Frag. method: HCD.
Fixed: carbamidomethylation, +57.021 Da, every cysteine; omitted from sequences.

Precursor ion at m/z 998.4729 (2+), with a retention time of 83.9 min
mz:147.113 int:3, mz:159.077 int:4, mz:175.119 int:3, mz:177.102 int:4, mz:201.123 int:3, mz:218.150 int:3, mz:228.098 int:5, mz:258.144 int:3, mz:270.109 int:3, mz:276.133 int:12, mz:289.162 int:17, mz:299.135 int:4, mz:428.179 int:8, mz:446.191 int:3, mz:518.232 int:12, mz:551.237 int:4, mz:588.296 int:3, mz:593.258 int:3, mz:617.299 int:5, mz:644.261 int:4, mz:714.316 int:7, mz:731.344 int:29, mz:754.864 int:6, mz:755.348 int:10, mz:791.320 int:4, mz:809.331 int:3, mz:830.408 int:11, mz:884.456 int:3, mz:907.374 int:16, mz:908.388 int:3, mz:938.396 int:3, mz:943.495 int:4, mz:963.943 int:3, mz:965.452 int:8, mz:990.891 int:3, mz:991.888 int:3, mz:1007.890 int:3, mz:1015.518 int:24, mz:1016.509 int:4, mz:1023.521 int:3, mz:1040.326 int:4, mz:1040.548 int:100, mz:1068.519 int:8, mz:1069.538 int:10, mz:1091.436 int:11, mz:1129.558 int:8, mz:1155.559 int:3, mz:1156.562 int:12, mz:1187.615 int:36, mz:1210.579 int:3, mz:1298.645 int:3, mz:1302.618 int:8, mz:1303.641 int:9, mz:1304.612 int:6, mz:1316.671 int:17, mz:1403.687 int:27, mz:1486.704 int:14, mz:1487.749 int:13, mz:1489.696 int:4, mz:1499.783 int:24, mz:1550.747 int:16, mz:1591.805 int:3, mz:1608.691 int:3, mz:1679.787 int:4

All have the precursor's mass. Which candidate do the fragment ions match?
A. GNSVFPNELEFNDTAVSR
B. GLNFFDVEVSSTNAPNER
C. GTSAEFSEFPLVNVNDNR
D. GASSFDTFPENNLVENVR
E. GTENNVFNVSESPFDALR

C, i.e. GTSAEFSEFPLVNVNDNR.

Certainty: almost certain, 99%
Interpreted peaks: y9 1040.548, y10 1187.615, y6 731.344, y12 1403.687, y11 1316.671, y2 289.162, y13 1550.747, y4 518.232, y7 830.408, b5-18 428.179, y6-17 714.316, b3-18 228.098, y5 617.299, b4-18 299.135, y14 1679.787, b2 159.077, b8-18 791.320, y8 943.495, b8 809.331, y9-17 1023.521, y1 175.119, y11-18 1298.645, b6 593.258, b9-18 938.396, b5 446.191